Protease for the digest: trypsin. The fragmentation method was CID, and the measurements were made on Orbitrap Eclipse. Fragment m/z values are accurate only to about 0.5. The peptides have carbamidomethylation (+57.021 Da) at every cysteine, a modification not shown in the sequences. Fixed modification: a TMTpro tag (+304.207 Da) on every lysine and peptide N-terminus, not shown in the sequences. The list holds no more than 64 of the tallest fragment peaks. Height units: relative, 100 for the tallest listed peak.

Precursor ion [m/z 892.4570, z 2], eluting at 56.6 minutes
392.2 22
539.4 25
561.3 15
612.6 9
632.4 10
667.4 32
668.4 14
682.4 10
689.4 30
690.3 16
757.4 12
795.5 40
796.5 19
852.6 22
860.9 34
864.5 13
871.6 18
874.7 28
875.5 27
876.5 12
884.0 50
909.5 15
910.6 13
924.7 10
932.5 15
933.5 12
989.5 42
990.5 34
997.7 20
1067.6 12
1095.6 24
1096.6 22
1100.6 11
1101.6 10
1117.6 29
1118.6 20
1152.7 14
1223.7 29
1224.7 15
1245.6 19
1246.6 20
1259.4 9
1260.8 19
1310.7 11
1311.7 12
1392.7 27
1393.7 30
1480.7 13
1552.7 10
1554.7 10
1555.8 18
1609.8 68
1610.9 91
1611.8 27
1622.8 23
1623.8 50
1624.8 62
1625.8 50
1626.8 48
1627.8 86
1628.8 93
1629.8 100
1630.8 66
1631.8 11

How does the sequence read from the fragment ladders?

Precursor record: m/z 892.4570 | charge 2+ | neutral mass 1782.899 Da.

y series | from C-terminus | start H2O + H+ (19.018):
y(n) 561.3: +542.3 = an unresolved gap
y(n) 632.4: +71.1 = A
y(n) 689.4: +57.0 = G
y(n) 932.5: +243.1 = maybe D + Q, or E + N, or G + W, or R + S; order not shown
y(n) 989.5: +57.0 = G
y(n) 1117.6: +128.1 = Q
y(n) 1245.6: +128.0 = Q
y(n) 1392.7: +147.1 = F
MH+ - last y ion: 391.2 = S with the terminal +304.21

b ions, from the N-terminus, starting at a proton (1.007):
b1 392.2: +391.2 = S with the terminal +304.21
b2 539.4: +147.2 = F
b3 667.4: +128.0 = Q
b4 795.5: +128.1 = Q
b5 852.6: +57.1 = G
b6 909.5: +56.9 = G
b7 1095.6: +186.1 = W
b8 1152.7: +57.1 = G
b9 1223.7: +71.0 = A
b10 1310.7: +87.0 = S
b(n) 1609.8: +299.1 = maybe L/I + W; order not shown
What remains between the final b ion and the whole peptide (MH+, less water)? 156.1 = R

Together the steps give SFQQGGWGAS(299.1 Da)R, with each open stretch written as its mass.

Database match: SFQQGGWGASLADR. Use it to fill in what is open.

LAD accounts for the 299.1 gap (calc. 299.148).
Peptide mass: 1782.897 Da (calculated).

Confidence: 99%
Labelled peaks: b1 = 392.2, b2 = 539.4, y5 = 561.3, y6 = 632.4, b3 = 667.4, b3+i = 668.4, y7 = 689.4, y7+i = 690.3, b4 = 795.5, b4+i = 796.5, b5 = 852.6, b6 = 909.5, y9 = 932.5, y10 = 989.5, a7 = 1067.6, b7 = 1095.6, y11-NH3 = 1100.6, y11 = 1117.6, y11+i = 1118.6, b8 = 1152.7, b9 = 1223.7, b9+i = 1224.7, y12 = 1245.6, b10 = 1310.7, y13 = 1392.7, b13 = 1609.8